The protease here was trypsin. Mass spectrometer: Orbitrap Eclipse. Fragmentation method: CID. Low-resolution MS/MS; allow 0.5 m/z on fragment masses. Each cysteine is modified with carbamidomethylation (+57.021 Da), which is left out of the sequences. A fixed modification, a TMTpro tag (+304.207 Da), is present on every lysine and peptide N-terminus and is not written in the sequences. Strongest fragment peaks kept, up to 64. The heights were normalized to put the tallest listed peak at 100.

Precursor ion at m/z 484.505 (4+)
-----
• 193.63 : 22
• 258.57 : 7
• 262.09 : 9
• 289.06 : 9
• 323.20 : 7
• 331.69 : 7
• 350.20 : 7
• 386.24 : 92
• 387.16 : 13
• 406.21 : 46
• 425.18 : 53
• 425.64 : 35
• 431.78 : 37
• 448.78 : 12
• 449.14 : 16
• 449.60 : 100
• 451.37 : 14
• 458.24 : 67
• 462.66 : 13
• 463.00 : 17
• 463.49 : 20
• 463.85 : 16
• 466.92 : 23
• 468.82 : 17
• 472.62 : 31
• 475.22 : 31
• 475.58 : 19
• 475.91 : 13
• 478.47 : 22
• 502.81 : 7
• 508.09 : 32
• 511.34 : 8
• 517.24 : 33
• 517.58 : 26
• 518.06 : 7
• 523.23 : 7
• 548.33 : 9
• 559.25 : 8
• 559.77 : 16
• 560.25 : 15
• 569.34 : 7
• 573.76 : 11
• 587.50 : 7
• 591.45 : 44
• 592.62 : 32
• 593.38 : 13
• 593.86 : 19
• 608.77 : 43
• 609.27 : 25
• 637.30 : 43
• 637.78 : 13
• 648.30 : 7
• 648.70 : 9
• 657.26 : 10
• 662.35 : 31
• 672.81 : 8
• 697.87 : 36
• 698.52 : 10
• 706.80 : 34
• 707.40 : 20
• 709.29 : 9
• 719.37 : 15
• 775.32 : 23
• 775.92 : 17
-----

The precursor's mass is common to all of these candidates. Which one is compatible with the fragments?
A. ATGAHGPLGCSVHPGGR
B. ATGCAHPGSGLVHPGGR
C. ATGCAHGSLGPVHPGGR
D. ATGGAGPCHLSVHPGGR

Result: D, ATGGAGPCHLSVHPGGR.

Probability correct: 0.99
Peak assignments: {"y4++": 193.63, "y3": 289.06, "y4": 386.24, "y4 13C": 387.16, "y13+++ or a2": 449.14, "y5": 523.23, "y10++": 560.25, "b4": 591.45, "y11++": 608.77, "y12++": 637.30, "b11-H2O++": 648.30, "b11++": 657.26, "b5": 662.35, "y13++": 672.81, "b12++": 706.80, "y7": 709.29, "b6": 719.37, "b13++": 775.32}